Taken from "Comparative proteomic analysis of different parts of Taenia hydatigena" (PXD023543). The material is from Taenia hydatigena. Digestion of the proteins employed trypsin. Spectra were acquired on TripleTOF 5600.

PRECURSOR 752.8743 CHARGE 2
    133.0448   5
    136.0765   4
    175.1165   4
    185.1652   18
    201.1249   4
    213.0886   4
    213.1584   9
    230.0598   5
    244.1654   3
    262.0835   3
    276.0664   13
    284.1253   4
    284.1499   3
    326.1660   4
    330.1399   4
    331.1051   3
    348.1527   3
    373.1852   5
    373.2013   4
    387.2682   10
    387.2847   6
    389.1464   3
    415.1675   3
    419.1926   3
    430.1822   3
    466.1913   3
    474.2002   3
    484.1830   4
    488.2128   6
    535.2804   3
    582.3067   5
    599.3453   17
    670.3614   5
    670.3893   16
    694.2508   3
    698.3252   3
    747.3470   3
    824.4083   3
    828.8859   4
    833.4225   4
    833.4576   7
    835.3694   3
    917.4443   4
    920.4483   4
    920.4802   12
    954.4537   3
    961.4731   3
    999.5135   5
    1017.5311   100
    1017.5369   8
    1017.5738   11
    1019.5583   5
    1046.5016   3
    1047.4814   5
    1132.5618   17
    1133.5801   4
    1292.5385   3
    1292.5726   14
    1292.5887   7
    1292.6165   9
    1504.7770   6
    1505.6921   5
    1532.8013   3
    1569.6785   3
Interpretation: VIC[Carbamidomethyl]DPSYAPDLVR
Confidence: confident, 99%
Modified residues: carbamidomethylation on C3
Elemental formula: C66H105N17O21S
Error: -3.4 ppm
Matched intensity: 36%
Backbone bonds with an ion: 9 of 12
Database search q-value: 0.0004
Observed mass: 1503.734 Da
Peak labels:
    133.0448   5 unknown
    136.0765   4 immonium Y
    175.1165   4 y(1)
    185.1652   18 a(2)
    201.1249   4 unknown
    213.0886   4 unknown
    213.1584   9 b(2)
    230.0598   5 unknown
    244.1654   3 unknown
    262.0835   3 unknown
    276.0664   13 unknown
    284.1253   4 internal-APD
    284.1499   3 unknown
    326.1660   4 unknown
    330.1399   4 unknown
    331.1051   3 unknown
    348.1527   3 internal-PSY
    373.1852   5 b(3)
    373.2013   4 unknown
    387.2682   10 y(3)
    387.2847   6 unknown
    389.1464   3 internal-IC[Carbamidomethyl]D
    415.1675   3 unknown
    419.1926   3 internal-PSYA
    430.1822   3 unknown
    466.1913   3 unknown
    474.2002   3 unknown
    484.1830   4 unknown
    488.2128   6 b(4)
    535.2804   3 unknown
    582.3067   5 unknown
    599.3453   17 y(5)
    670.3614   5 unknown
    670.3893   16 y(6)
    694.2508   3 unknown
    698.3252   3 unknown
    747.3470   3 unknown
    824.4083   3 unknown
    828.8859   4 unknown
    833.4225   4 unknown
    833.4576   7 y(7)
    835.3694   3 b(7)
    917.4443   4 unknown
    920.4483   4 unknown
    920.4802   12 y(8)
    954.4537   3 unknown
    961.4731   3 unknown
    999.5135   5 y(9)-H2O
    1017.5311   100 unknown
    1017.5369   8 y(9)
    1017.5738   11 unknown
    1019.5583   5 unknown
    1046.5016   3 unknown
    1047.4814   5 unknown
    1132.5618   17 y(10)
    1133.5801   4 unknown
    1292.5385   3 unknown
    1292.5726   14 unknown
    1292.5887   7 y(11)
    1292.6165   9 unknown
    1504.7770   6 unknown
    1505.6921   5 unknown
    1532.8013   3 unknown
    1569.6785   3 unknown